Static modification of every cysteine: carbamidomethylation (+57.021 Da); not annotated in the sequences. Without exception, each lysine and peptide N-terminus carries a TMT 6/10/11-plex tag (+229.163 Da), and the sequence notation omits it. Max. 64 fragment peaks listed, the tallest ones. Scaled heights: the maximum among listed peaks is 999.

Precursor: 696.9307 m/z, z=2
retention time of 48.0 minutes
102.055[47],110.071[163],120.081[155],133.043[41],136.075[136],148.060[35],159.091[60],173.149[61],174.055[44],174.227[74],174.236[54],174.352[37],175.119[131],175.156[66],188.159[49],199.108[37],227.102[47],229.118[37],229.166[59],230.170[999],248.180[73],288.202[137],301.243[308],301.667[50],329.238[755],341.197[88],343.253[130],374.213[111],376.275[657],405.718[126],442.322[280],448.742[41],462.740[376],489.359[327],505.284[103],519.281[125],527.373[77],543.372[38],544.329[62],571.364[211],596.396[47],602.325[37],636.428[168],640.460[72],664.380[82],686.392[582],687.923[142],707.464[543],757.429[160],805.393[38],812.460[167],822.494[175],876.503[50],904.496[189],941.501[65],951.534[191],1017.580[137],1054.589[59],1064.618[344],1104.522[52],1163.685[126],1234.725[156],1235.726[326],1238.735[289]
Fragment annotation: 376.275 y1, 489.359 y2, 636.428 y3, 707.464 y4, 822.494 y5, 951.534 y6, 1064.618 y7, 329.238 b1, 442.322 b2, 571.364 b3, 686.392 b4, 757.429 b5, 904.496 b6, 1017.580 b7, 301.243 a1, 543.372 a3, 876.503 a6, 687.923 prec-H2O++, 120.081 Imm-F, 230.170 tag ion
Match: VLQ[Deamidated]DAFLK 99%
PTMs: deamidation on Q3; Elemental formula: C60[13C]8H111N11[15N]2O17; Cleavages seen: 7 of 7; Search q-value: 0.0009; From protein: Tripartite tricarboxylate transporter substrate binding protein (DQK91_02530, A0A6P1ZLY3); Position in protein: 263-270

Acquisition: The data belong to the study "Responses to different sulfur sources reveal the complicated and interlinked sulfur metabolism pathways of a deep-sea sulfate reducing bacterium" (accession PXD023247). Source organism: Oceanidesulfovibrio marinus. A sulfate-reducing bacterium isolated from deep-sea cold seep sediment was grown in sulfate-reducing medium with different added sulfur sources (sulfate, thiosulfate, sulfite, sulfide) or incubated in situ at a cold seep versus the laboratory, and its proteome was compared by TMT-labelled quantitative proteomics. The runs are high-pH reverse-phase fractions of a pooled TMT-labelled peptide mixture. Conditions of this sample: run type: fraction series; strain: CS1; material: cells. For digestion, trypsin was used. Fragment spectra were generated by HCD and measured on Q Exactive Plus.